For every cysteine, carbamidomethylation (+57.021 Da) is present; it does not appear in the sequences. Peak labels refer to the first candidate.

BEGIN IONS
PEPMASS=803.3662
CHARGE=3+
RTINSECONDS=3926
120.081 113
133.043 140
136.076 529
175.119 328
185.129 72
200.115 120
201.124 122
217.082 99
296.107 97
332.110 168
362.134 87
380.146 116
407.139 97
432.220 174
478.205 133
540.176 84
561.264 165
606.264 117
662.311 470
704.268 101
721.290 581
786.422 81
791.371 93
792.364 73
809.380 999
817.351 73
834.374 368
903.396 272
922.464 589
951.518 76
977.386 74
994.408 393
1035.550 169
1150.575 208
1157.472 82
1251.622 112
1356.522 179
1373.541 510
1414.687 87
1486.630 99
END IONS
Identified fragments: 175.119 = y1; 432.220 = y3; 561.264 = y4; 662.311 = y5; 809.380 = y6; 922.464 = y7; 1035.550 = y8; 1150.575 = y9; 1251.622 = y10; 1414.687 = y11; 200.115 = b1; 478.205 = b3; 606.264 = b4; 721.290 = b5; 834.374 = b6; 994.408 = b7; 1157.472 = b8; 1373.541 = b10; 1486.630 = b11; 791.371 = y6-H2O; 704.268 = b5-NH3; 817.351 = b6-NH3; 977.386 = b7-NH3; 1356.522 = b10-NH3; 217.082 = internal TD; 362.134 = internal YTD-H2O; 380.146 = internal YTD; 540.176 = internal CYTD; 120.081 = imm. F; 133.043 = imm. C(cam); 136.076 = imm. Y
Suggested sequence: (+43.01)-RYDQDLCYTDILFTEQER, probability 99%
Mods: carbamylation on the N-terminus
Theoretical neutral mass: 2407.0750 Da
Error: +0.7 ppm
Species: Homo sapiens
Measured neutral mass: 2407.077 Da
Residues the ladder does not order: Y2-D3, Q16-E17

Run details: This one is from Homo sapiens. Proteolysis was carried out with trypsin. The fragmentation method was HCD.